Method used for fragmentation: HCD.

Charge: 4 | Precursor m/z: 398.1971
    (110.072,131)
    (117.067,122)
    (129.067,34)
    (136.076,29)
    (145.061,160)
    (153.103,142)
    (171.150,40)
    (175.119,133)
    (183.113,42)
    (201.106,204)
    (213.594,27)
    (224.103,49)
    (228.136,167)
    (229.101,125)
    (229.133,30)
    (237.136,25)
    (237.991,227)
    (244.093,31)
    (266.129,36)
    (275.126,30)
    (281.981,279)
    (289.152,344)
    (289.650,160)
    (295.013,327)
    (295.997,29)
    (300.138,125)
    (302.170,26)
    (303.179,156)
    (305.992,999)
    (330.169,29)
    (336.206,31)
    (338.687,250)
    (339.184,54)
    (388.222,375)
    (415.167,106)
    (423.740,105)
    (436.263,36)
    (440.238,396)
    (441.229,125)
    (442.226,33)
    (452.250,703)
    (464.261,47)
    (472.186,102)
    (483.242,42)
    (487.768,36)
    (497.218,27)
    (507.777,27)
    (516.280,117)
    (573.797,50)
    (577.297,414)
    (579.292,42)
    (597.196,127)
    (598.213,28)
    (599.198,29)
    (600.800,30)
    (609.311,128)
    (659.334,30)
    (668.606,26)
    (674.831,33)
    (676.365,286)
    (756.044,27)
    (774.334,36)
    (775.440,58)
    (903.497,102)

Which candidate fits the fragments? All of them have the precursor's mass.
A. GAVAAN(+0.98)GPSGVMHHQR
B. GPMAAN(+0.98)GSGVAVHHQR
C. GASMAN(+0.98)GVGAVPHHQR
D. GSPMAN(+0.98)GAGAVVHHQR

D; GSPMAN(+0.98)GAGAVVHHQR. Matched fragment ions of the b and y series: 7 for A, 10 for B, 6 for C and 18 for D.

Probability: 99%
Peak labels:
- 110.072: imm(H)
- 117.067: a2
- 129.067: int GA
- 145.061: b2
- 175.119: y1
- 201.106: int PM-CO
- 224.103: b3-H2O
- 228.136: int GAV
- 229.101: int PM
- 237.136: int VH
- 244.093: int AN(+0.98)G
- 275.126: int HH
- 289.152: y4++
- 300.138: int PMA
- 303.179: y2
- 336.206: int VVH
- 338.687: y5++
- 388.222: y6++
- 415.167: int PMAN(+0.98)
- 423.740: y7++
- 440.238: y3
- 452.250: y8++
- 472.186: int PMAN(+0.98)G
- 487.768: y9++
- 516.280: y10++
- 573.797: y11++
- 577.297: y4
- 600.800: y12-NH3++
- 609.311: y12++
- 659.334: y5-NH3
- 674.831: y13++
- 676.365: y5
- 775.440: y6
- 903.497: y8